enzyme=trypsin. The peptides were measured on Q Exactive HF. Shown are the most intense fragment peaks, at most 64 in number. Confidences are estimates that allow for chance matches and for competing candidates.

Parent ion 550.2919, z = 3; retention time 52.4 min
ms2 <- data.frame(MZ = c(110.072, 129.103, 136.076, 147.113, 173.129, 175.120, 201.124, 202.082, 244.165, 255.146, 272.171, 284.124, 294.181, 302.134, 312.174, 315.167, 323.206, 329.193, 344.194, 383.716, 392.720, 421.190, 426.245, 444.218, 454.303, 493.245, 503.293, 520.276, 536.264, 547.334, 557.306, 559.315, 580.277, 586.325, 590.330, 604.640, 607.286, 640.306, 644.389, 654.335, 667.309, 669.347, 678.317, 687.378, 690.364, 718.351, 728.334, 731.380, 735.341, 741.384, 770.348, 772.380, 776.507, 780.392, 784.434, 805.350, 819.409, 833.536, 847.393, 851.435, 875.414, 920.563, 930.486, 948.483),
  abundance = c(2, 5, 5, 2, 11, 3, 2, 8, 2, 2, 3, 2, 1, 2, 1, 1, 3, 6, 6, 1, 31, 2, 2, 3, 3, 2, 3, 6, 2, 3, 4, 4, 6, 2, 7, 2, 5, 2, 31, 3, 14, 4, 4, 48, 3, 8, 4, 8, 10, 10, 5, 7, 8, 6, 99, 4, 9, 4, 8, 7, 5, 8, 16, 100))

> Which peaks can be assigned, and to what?
129.103 is y1-H2O; 147.113 is y1; 173.129 is a2; 201.124 is b2; 284.124 is internal EAT-H2O; 302.134 is internal EAT; 493.245 is y4; 580.277 is y5; 667.309 is y6; 780.392 is y7; 851.435 is y8; 948.483 is y9

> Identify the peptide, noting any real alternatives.
1) SIEATAKPALSSSC[Carbamidomethyl]VK	99%
Likely co-fragmented peptide: SNLPPSSIAGR, charge 2, m/z 549.80; its peaks: 175.120 is y1; 202.082 is b2; 315.167 is b3; 503.293 is y5; 590.330 is y6; 687.378 is y7; 784.434 is y8